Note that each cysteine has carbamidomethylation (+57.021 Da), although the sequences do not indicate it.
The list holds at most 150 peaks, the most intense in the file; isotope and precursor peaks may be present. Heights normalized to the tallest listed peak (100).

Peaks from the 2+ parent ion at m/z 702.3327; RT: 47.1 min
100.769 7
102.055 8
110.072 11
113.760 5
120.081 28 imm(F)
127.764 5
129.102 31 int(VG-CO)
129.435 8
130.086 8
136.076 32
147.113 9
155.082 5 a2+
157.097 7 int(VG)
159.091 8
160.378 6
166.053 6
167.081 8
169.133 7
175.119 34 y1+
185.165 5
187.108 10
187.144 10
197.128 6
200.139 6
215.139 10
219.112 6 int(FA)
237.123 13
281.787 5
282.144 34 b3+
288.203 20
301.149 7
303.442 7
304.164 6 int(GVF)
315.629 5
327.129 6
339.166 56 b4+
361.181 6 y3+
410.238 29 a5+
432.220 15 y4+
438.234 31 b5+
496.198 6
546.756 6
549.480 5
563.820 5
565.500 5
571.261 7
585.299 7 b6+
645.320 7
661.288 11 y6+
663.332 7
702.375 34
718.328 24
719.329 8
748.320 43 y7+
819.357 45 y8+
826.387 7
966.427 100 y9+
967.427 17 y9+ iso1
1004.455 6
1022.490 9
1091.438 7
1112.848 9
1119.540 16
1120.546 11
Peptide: (pyro)-QAVGVFASNDAADR
Conf.: 99%
PTMs: cyclisation to pyroglutamate on the N-terminus; Protein match: Conserved protein (Rv3705c, I6XI06); Position in protein: 109-122; Residues whose order the peaks leave open: Q1-V3, N9-D10, A12-D13

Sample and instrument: Species in the dataset: Homo sapiens and Mycobacterium tuberculosis H37Rv. The sample: material: exhaled breath condensate; extract: total protein, trypsin digest. Proteolysis: trypsin. Recorded on Q Exactive HF-X.